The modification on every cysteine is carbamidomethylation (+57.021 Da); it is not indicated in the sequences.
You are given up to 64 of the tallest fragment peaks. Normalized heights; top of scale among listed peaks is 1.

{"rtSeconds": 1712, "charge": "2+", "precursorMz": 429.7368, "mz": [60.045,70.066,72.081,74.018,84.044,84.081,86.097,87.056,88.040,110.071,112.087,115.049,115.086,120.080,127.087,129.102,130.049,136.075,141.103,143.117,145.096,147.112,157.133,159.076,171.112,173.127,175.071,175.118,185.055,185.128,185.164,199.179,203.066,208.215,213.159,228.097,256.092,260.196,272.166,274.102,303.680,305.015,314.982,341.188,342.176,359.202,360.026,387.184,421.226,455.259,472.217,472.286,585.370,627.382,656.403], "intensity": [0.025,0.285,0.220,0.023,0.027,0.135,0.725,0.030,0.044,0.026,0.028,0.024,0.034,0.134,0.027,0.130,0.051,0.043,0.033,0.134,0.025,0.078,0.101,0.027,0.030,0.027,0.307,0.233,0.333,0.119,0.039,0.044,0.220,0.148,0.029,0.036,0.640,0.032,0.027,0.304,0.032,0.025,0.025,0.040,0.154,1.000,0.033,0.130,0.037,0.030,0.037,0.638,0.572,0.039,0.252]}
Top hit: DSALIPSR (firm)
Matched intensity: 78%; Bonds covered: 5 of 7; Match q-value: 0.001; Measured neutral mass: 857.459 Da; Order not fixed by the main ion series: D1-S2, P6-S7
Fragment matches: 60.045 immonium S, 70.066 immonium P, 86.097 immonium L/I, 88.040 a1, 112.087 immonium R-NH3, 157.133 internal-AL-CO, 159.076 internal-SA, 175.071 a2, 175.118 y1, 185.055 b2-H2O, 185.128 internal-AL, 203.066 b2, 256.092 b3-H2O, 274.102 b3, 341.188 y3-H2O, 342.176 y3-NH3, 359.202 y3, 387.184 b4, 421.226 prec-NH3 2+, 455.259 y4-NH3, 472.286 y4, 585.370 y5, 656.403 y6

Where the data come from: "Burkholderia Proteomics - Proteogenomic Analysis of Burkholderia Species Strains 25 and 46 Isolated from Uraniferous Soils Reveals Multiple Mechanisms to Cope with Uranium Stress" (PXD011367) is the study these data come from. Species: Burkholderia sp. H5.7(2011). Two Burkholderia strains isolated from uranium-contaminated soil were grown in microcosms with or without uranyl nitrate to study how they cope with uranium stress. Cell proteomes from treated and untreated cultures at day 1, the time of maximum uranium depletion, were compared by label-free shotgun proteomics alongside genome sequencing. Conditions of this sample: strain: SRS-46; genome: SAMN08567954; material: cells; treatment: untreated (no uranium); dose: 0 µM uranium; time: 1 day; medium: 4 M medium with 0.04% yeast extract. The proteins were cleaved with trypsin. Acquisition was done on Q Exactive.